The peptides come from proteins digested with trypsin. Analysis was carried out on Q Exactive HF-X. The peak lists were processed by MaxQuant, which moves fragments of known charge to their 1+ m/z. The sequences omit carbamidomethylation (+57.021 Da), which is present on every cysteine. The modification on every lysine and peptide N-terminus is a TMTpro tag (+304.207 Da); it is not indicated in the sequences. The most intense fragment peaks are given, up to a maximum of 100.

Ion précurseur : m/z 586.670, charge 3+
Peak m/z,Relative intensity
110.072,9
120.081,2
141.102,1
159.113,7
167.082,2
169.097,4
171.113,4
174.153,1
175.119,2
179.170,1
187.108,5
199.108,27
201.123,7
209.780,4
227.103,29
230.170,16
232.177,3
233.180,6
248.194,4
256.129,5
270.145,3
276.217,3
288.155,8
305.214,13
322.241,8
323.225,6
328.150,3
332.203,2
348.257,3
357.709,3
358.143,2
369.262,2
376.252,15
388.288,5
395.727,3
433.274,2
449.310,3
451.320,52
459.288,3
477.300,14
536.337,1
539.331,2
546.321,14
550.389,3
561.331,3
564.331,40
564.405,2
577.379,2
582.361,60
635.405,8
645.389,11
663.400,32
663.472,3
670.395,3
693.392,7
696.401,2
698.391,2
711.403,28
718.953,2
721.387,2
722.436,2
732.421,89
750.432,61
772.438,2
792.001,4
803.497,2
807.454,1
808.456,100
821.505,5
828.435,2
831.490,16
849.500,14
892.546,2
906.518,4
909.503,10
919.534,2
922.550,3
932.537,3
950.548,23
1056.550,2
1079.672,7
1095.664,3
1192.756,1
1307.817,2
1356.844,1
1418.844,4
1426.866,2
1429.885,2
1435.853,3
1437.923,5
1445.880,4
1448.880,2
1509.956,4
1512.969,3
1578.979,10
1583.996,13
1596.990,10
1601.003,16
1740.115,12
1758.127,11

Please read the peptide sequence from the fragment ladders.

With a charge of 3+, the precursor at m/z 586.670 amounts to 1756.988 Da as a neutral molecule.

y-ion series, C-terminus onward, starting at 19.018 (water plus a proton):
y1 451.320: +432.302 = K(+304.21)
y2 582.361: +131.041 = M
y3 711.403: +129.042 = E
y4 808.456: +97.053 = P
y5 909.503: +101.047 = T
Going from the last y ion to the whole peptide (MH+): 848.49 = a stretch of undetermined residues

b fragments, read from the N-terminus, starting with one proton (1.007):
b1 376.252: +375.245 = A with the terminal +304.21
b2 477.300: +101.048 = T
b3 564.331: +87.031 = S
b4 663.400: +99.069 = V
b5 750.432: +87.032 = S
b6 849.500: +99.068 = V
b7 950.548: +101.048 = T

The matching sequence is ATSVSVTPEMK, which has a calculated mass of 1756.989 Da.

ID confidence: secure, 99%
Ions assigned:
* 808.456 = y4
* 732.421 = b5-H2O
* 750.432 = b5
* 582.361 = y2
* 451.320 = y1
* 564.331 = b3
* 663.400 = b4
* 227.103 = PE internal
* 711.403 = y3
* 199.108 = TP internal
* 950.548 = b7
* 831.490 = b6-H2O
* 376.252 = b1
* 546.321 = b3-H2O
* 477.300 = b2
* 849.500 = b6
* 305.214 = tag ion
* 645.389 = b4-H2O
* 909.503 = y5
* 288.155 = TSV internal
* 635.405 = a4
* 693.392 = y3-H2O
* 159.113 = SV-CO internal
* 201.123 = VT internal
* 187.108 = SV internal
* 821.505 = a6
* 169.097 = SV-H2O internal
* 171.113 = TP-CO internal
* 270.145 = TSV-H2O internal
* 932.537 = b7-H2O
* 459.288 = b2-H2O
* 348.257 = a1
* 328.150 = TPE internal
* 922.550 = a7
* 449.310 = a2
* 395.727 = y4-H2O 2+
* 722.436 = a5
* 358.143 = PEM internal
* 536.337 = a3